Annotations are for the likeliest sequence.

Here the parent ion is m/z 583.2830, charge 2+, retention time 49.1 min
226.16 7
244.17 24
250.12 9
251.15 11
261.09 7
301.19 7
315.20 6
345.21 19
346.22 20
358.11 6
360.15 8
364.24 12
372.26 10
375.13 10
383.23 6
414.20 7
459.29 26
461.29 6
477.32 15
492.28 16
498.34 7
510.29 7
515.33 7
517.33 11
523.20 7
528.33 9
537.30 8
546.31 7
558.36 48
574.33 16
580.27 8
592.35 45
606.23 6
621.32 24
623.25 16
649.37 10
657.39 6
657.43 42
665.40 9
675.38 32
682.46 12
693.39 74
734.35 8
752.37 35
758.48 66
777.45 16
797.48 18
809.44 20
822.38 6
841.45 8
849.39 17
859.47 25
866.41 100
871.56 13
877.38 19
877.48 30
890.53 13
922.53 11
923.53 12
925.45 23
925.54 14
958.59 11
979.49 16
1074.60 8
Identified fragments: y2 = 244.17; y3 = 345.21; y4 = 492.28; y5 = 621.32; y6 = 752.37; y7 = 866.41; y8 = 979.49; b4 = 414.20; y2-18 = 226.16; y6-18 = 734.35; y7-17 = 849.39; NME internal = 375.13
Best match: DAINMEFTPK
Probability: 99%
Mass error: +2.5 ppm; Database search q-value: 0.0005; Observed mass: 1164.551 Da

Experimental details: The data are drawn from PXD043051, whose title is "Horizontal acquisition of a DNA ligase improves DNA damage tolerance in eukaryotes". Species: Adineta vaga. The sample: material: whole animal soluble protein extract. Proteins were proteolysed with trypsin. Spectra were acquired on timsTOF Pro.